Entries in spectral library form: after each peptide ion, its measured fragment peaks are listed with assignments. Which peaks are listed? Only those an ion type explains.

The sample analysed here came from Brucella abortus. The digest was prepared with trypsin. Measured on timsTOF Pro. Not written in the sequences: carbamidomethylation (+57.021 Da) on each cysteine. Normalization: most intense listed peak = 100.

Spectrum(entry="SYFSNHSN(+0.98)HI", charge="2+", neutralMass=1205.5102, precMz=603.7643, peaks={223.108: (31, "a2"), 269.162: (8, "y2"), 339.140: (12, "internal SNH"), 380.157: (4, "b3-H2O"), 384.191: (4, "y3"), 396.675: (4, "y7-NH3(2+)"), 398.176: (8, "b3"), 470.208: (12, "y8-NH3(2+)"), 471.220: (4, "y4"), 478.720: (23, "y8(2+)"), 485.203: (4, "b4"), 529.214: (9, "b9-H2O(2+)"), 538.216: (40, "b9(2+)"), 608.280: (9, "y5"), 704.310: (5, "y6-H2O"), 705.289: (4, "y6-NH3"), 722.321: (9, "y6"), 736.315: (4, "b6"), 791.341: (9, "y7-H2O"), 809.358: (38, "y7"), 938.425: (6, "y8-H2O"), 956.431: (21, "y8"), 1206.522: (100, "precursor")})
Reliability: 95%